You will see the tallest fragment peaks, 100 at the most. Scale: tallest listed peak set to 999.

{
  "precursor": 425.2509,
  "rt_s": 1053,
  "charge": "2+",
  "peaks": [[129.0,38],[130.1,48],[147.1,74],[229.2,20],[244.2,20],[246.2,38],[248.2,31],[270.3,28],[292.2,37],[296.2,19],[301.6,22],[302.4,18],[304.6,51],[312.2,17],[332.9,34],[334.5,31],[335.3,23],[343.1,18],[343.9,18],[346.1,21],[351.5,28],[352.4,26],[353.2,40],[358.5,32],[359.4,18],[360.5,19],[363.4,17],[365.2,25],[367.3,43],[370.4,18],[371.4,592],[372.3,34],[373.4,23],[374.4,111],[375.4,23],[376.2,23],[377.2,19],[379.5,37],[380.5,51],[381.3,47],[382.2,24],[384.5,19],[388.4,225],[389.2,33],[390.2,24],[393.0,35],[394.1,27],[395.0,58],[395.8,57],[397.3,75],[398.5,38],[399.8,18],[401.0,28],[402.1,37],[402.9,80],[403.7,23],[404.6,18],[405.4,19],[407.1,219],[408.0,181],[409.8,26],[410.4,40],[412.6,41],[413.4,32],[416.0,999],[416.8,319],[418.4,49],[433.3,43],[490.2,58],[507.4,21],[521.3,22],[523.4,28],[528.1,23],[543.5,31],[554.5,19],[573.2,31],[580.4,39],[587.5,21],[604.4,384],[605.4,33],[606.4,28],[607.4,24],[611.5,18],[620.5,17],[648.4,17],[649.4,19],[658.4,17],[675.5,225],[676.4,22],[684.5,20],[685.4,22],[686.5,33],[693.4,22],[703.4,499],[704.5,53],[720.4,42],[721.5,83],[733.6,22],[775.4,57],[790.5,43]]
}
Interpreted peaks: 147.1 (y1+); 246.2 (y2+); 270.3 (b2+); 416.0 (prec-H2O++); 433.3 (b3+); 580.4 (y5+); 604.4 (b5+); 605.4 (b5+ 13C); 675.5 (a6+ or y6-H2O+); 685.4 (b6-H2O+); 693.4 (y6+); 703.4 (b6+); 704.5 (b6+ 13C)
Matches:
* RLYGNVK - confident
Modifications: none | Molecular formula: C38H64N12O10 | Precursor error: +0.5 ppm | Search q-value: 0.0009 | Organism: Staphylococcus aureus

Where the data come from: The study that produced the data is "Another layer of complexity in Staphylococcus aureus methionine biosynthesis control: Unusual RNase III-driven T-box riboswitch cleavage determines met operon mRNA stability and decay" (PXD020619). The origin of the sample is Staphylococcus aureus subsp. aureus str. Newman. The digesting enzyme was trypsin. Fragmentation mode: CID. Fragments were measured at unit resolution, so match them within 0.5 m/z.